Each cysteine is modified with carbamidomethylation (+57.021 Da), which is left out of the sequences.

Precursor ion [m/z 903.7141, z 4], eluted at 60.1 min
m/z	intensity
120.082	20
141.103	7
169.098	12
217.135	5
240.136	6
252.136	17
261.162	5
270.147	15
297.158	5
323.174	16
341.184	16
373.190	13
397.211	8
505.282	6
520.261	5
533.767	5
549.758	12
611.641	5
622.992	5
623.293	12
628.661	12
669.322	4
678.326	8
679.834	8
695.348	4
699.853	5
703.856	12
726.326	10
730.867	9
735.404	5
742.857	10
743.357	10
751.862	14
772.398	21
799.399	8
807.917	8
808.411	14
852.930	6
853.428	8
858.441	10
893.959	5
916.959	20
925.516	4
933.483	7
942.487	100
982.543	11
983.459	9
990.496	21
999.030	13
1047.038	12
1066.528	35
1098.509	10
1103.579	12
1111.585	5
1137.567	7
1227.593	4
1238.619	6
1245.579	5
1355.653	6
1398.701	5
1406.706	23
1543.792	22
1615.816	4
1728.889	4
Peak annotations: y8 925.516; y9 982.543; y10 1111.585; y14 1543.792; y14(2+) 772.398; y15(2+) 807.917; y16(2+) 858.441; y17(2+) 893.959; y18(2+) 942.487; y18(3+) 628.661; y19(2+) 999.030; b10 983.459; b12 1227.593; b13 1355.653; b13(2+) 678.326; b14(2+) 751.862; b15 1615.816; b15(2+) 808.411; b16 1728.889; y18-H2O(2+) 933.483; y20-NH3(2+) 1047.038; b3-H2O 240.136; b13-H2O(2+) 669.322; b14-H2O(2+) 742.857; b14-NH3(2+) 743.357; b15-H2O(2+) 799.399; b19-H2O(2+) 990.496; int(PA-CO) 141.103; int(PA) 169.098; int(PAT-H2O) 252.136; int(FL) 261.162; int(PAT) 270.147; int(PATA) 341.184; int(PFQ) 373.190; Imm-F 120.082
Best hit: GSLPAGEHSFPFQFLLPATAPTSFEGPFGKIVHQ (probable)
PTMs: none; Protein match: Arrestin domain-containing protein 1 (ARRDC1, Q8N5I2); Position in protein: 77-110; Observed mass: 3610.827 Da; Stretches of unproven order: G1-F10, P11-F12, P21-F24, P27-Q34

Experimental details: The sample was obtained from Homo sapiens. Fragmentation used: HCD.